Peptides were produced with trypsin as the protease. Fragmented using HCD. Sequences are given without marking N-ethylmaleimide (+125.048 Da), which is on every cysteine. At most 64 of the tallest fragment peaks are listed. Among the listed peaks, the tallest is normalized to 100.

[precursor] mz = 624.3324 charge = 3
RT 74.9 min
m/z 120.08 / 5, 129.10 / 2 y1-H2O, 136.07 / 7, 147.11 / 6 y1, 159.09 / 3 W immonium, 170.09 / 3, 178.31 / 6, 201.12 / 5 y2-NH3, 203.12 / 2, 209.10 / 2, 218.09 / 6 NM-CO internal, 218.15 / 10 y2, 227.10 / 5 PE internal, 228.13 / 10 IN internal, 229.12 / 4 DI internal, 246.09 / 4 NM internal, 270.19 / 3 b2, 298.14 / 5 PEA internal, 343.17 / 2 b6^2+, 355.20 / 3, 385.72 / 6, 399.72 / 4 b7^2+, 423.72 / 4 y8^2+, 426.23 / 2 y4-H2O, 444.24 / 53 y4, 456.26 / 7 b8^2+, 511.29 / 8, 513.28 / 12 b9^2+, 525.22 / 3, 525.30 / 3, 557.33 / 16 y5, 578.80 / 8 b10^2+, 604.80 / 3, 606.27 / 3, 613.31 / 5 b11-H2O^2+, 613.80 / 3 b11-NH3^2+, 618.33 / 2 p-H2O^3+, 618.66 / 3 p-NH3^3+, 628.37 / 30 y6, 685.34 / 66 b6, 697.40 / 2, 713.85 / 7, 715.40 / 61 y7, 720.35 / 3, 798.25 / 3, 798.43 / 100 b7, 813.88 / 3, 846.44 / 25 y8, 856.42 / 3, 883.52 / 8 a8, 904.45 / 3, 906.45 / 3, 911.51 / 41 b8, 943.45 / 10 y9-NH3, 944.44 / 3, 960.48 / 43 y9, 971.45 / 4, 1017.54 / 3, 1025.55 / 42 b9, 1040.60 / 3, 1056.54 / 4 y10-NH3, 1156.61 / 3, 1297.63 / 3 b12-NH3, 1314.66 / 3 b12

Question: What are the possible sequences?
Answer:
1. RLWGGDIINMSALPEAK: 99%